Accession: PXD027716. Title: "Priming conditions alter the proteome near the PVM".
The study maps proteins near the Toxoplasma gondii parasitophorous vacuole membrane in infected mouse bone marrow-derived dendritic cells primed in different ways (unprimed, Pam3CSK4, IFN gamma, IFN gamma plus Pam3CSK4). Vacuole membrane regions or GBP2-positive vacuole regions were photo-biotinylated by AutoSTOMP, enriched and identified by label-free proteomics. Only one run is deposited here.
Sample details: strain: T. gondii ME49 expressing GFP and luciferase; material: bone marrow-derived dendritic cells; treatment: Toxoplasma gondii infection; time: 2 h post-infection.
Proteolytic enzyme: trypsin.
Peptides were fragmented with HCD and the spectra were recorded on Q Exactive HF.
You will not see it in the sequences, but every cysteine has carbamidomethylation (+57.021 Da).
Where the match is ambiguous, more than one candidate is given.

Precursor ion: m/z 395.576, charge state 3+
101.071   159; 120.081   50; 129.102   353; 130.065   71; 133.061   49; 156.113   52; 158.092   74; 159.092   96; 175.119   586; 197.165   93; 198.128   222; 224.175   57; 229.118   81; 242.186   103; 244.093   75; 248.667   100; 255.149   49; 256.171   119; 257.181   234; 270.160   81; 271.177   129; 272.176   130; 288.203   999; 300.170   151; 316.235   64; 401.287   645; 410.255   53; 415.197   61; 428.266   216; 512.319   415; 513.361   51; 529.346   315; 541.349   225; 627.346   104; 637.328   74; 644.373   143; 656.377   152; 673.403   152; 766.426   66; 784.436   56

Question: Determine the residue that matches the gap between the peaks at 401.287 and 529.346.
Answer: The match is glutamine (Q): gap 128.059, residue mass 128.059.

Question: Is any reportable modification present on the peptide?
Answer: No, none.

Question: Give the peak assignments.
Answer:
- y1 +R, 175.119
- y2 +L, 288.203
- y3 +L, 401.287
- y4 +Q, 529.346
- y5 +D, 644.373
- b2 +KL, 242.186
- b3 +W, 428.266
- b4 +L, 541.349
- b4++, 271.177
- b5 +D, 656.377
- b6 +Q, 784.436
- y1-NH3, 158.092
- y4-NH3, 512.319
- y5-NH3, 627.346
- b2-H2O, 224.175
- b3-H2O, 410.255
- b6-H2O, 766.426
- internal-LD, 229.118
- internal-DQ, 244.093
- internal-LW-CO, 272.176
- internal-LW, 300.170
- internal-WLD, 415.197
- immonium Q, 101.071
- immonium W, 159.092

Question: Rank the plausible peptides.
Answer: KLWLDQLLR (prob. 0.99)

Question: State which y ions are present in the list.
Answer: y1, y2, y3, y4 and y5.